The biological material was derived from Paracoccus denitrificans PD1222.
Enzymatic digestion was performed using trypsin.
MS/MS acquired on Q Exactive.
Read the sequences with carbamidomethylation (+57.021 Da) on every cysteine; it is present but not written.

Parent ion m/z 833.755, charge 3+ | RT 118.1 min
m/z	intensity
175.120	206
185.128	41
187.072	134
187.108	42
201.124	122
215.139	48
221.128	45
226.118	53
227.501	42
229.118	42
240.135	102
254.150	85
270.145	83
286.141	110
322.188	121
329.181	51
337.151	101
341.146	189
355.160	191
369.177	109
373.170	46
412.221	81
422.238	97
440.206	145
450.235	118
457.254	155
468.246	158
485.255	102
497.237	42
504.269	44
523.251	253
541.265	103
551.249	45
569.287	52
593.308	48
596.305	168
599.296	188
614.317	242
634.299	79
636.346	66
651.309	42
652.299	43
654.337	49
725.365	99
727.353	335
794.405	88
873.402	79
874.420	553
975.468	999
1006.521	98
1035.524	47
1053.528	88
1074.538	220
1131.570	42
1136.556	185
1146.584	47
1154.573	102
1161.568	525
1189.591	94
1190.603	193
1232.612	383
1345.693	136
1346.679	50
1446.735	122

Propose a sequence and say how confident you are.
EGVSIQPENVTLASVTFQNYFR
Confidence: near certain, 99%

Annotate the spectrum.
ion	m/z
y1	175.120
internal-LA	185.128
b2	187.072
internal-VS	187.108
internal-SI	201.124
internal-TL	215.139
internal-QP	226.118
b3	286.141
y2	322.188
internal-SIQ	329.181
internal-PEN	341.146
b4-H2O	355.160
b4	373.170
b5-H2O	468.246
y3	485.255
internal-PENVT	541.265
b6-H2O	596.305
y4	599.296
b6	614.317
y5	727.353
y6	874.420
y7	975.468
b10-H2O	1035.524
b10	1053.528
y8	1074.538
b11-H2O	1136.556
b11	1154.573
y9	1161.568
y10	1232.612
y11	1345.693
y12	1446.735

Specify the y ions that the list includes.
y1, y2, y3, y4, y5, y6, y7, y8, y9, y10, y11 and y12.

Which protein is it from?
Protein translocase subunit SecA (secA, A1B592), residues 351 to 372.

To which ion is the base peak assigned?
You are looking at y7 at m/z 975.468, which corresponds to the last 7 residues (TFQNYFR), charge 1+.

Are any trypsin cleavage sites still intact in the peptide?
Zero missed sites.